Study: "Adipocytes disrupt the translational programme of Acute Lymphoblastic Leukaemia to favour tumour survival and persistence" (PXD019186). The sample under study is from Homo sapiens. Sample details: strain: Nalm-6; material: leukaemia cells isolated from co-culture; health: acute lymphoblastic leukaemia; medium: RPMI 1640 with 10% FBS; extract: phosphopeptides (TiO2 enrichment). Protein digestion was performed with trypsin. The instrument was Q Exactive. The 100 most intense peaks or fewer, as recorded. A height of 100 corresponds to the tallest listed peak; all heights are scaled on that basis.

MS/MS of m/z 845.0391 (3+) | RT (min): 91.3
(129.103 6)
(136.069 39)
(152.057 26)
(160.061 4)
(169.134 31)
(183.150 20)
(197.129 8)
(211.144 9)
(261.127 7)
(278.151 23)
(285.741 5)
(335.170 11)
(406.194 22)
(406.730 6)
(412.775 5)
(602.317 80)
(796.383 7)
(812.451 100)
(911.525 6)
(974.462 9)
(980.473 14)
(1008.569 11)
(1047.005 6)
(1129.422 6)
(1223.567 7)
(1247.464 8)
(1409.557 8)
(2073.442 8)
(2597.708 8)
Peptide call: T(+79.97)PPGPPPPDDDEDDPVPLPVSGDK (probable, 90%)
Modifications: phosphorylation on T1; Precursor mass error: +0.4 ppm; Bonds covered: 5 of 23; From protein: Protein virilizer homolog (VIRMA, Q69YN4); Position in protein: 184-207; Measured neutral mass: 2532.095 Da
Peak labels:
129.103 y1-H2O
169.134 int. PV-CO
183.150 int. PL-CO
197.129 int. PV
211.144 int. PL
278.151 b3-H3PO4
335.170 b4-H3PO4
406.194 y4
406.730 y8++
602.317 y6
812.451 y8
911.525 y9
1008.569 y10